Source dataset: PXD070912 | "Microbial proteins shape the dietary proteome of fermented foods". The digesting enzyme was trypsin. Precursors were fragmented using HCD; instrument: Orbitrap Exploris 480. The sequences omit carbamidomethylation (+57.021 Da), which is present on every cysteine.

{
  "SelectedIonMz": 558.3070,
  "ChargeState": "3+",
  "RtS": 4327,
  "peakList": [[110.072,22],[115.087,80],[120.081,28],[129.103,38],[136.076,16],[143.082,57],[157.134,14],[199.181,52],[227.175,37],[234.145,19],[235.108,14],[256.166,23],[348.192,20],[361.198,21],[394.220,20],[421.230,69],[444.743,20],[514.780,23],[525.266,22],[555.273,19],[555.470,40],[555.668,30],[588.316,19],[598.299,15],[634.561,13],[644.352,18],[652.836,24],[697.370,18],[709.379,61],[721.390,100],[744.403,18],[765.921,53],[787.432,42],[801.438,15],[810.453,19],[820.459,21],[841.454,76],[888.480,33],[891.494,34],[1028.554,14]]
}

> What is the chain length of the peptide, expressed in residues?
15 amino acid residues.

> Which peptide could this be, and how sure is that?
AALLEFHAVPVYQSK (near certain)

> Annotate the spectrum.
y2 234.145, y4 525.266, y6 721.390, y6(2+) 361.198, y7 820.459, y8 891.494, y9 1028.554, y9(2+) 514.780, y10(2+) 588.316, y11(2+) 652.836, y12(2+) 709.379, y13(2+) 765.921, y14(2+) 801.438, b2 143.082, b3 256.166, y1-H2O 129.103, a2 115.087, int LL-CO 199.181, int LL 227.175, Imm-H 110.072, Imm-F 120.081, Imm-Y 136.076